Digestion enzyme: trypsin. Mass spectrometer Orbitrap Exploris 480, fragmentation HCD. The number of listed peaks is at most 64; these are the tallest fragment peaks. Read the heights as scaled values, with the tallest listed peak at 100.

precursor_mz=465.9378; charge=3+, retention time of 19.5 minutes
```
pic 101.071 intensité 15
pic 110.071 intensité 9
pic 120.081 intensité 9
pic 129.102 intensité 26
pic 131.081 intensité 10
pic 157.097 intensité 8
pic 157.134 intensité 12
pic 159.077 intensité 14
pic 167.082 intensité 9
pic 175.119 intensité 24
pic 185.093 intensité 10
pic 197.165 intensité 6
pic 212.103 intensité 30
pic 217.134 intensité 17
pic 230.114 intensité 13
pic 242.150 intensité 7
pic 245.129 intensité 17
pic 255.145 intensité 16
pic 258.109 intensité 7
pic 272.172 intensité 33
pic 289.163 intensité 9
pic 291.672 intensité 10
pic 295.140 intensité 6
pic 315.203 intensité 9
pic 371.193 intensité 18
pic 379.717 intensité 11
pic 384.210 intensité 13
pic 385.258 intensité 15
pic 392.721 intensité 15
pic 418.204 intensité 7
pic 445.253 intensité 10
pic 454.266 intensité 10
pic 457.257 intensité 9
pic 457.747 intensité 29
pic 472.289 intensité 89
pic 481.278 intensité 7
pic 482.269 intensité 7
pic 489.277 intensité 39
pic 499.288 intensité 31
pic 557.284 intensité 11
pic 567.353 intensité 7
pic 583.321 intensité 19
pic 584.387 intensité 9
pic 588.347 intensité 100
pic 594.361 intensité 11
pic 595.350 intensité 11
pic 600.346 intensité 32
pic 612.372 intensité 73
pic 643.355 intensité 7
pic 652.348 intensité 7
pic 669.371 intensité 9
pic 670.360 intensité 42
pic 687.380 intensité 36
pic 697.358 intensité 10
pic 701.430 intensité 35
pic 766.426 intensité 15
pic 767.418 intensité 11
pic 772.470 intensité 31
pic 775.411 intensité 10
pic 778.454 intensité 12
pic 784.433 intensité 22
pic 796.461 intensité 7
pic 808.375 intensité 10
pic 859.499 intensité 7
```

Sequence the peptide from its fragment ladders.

Precursor (3+) at m/z 465.9378: neutral mass 1394.792 Da.

y ions read from the C-terminal end; the starting point is water plus a proton (19.018):
y1 175.119: +156.101 = R
y2 272.172: +97.053 = P
y3 385.258: +113.086 = L/I
y4 472.289: +87.031 = S
y5 600.346: +128.057 = Q
y6 687.380: +87.034 = S
y7 784.433: +97.053 = P
Subtracting the last y ion from MH+: 611.37 = an unassigned stretch

b ions, from the N-terminus, starting at a proton (1.007):
b ion 499.288: +498.281 = an unassigned stretch
b ion 612.372: +113.084 = L/I
b ion 796.461: +184.089 = possibly P + S

Partial sequence: {498.281}LPSQSLPR. Mass does not tell L from I, so L stands for either.

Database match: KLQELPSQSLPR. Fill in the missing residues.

Gap 498.281 -> KLQE (498.280)
Whole peptide: calculated 1394.788 Da, measured 1394.792.

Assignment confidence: 0.99
Annotation: 101.071 [imm. Q], 157.097 [PS-28 internal], 167.082 [PS-18 internal], 175.119 [y1], 185.093 [PS internal], 230.114 [QE-28 internal], 242.150 [LQ internal], 255.145 [y2-17], 258.109 [QE internal], 272.172 [y2], 291.672 [y5-18^2], 371.193 [LQE internal], 384.210 [y7-17^2], 385.258 [y3], 392.721 [y7^2], 472.289 [y4], 481.278 [b4-18], 499.288 [b4], 583.321 [y5-17], 594.361 [b5-18], 595.350 [b5-17], 600.346 [y5], 612.372 [b5], 669.371 [y6-18], 670.360 [y6-17], 687.380 [y6], 766.426 [y7-18], 778.454 [b7-18], 784.433 [y7], 796.461 [b7]